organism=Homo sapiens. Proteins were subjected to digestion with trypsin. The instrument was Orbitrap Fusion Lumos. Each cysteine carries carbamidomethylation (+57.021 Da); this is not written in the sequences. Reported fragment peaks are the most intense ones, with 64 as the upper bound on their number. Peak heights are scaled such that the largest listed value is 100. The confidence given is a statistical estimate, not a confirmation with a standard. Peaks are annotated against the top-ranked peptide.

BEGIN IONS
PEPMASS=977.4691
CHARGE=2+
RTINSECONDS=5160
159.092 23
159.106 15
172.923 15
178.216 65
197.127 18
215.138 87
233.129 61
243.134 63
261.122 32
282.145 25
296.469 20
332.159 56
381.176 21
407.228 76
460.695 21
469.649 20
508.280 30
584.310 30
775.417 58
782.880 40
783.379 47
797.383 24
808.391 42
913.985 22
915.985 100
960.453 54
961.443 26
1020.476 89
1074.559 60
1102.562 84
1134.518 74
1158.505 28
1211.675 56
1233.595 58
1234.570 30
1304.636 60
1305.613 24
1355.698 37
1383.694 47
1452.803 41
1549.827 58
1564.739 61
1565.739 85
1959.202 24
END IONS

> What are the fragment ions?
y3 (407.228) | y4 (508.280) | y6 (808.391) | y8 (1020.476) | y9 (1134.518) | y10 (1233.595) | y11 (1304.636) | y13 (1564.739) | y13^2 (782.880) | b2 (243.134) | a2 (215.138) | internal-PYA (332.159) | y13^2 13C (783.379) | y13 13C (1565.739)

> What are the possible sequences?
ELFPYAVNPDHYTPYK
Probability: 99%

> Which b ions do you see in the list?
b2.